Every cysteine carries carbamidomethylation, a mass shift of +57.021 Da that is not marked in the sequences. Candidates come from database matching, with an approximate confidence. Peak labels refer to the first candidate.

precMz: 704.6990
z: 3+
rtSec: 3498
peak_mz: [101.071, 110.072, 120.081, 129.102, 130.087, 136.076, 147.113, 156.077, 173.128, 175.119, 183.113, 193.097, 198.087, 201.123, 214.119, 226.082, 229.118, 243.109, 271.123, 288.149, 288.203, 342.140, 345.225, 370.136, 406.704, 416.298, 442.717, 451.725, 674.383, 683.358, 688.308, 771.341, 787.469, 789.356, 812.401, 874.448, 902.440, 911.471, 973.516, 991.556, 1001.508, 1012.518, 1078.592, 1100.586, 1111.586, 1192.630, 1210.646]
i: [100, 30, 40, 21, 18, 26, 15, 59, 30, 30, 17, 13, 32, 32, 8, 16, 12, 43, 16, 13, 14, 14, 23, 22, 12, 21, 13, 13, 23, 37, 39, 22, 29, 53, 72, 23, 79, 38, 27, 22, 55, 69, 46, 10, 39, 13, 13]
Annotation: [(175.119, "y1 +R"), (288.203, "y2 +L"), (345.225, "y3 +G"), (683.358, "y6 +NSH"), (812.401, "y7 +E"), (406.704, "y7^2"), (911.471, "y8 +V"), (1012.518, "y9 +T"), (1111.586, "y10 +V"), (1210.646, "y11 +V"), (288.149, "b2 +MR"), (688.308, "b6"), (789.356, "b7 +T"), (902.440, "b8 +L"), (451.725, "b8^2"), (1001.508, "b9 +V"), (1100.586, "b10 +V"), (271.123, "b2-17"), (771.341, "b7-18"), (442.717, "b8-18^2"), (874.448, "a8"), (973.516, "a9"), (173.128, "internal-VT-28"), (183.113, "internal-VT-18"), (201.123, "internal-VT"), (229.118, "internal-VE"), (110.072, "imm(H)")]
Putative IDs:
1) MRPSTDTLVVTVENSHGLR (confidence 0.99)
Mods: none; Monoisotopic mass: 2111.0793 Da; Precursor mass error: -2.0 ppm; Share of listed intensity explained: 59%; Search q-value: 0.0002; Precursor neutral mass: 2111.075 Da; Residues the ladder does not order: M1-R2, P3-D6, N14-H16

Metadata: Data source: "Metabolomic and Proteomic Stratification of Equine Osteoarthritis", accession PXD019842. Species of origin: Equus caballus. Conditions of this sample: material: synovial fluid; extract: ProteoMiner depleted. Enzyme used for proteolysis: trypsin. Spectra were acquired on Q Exactive.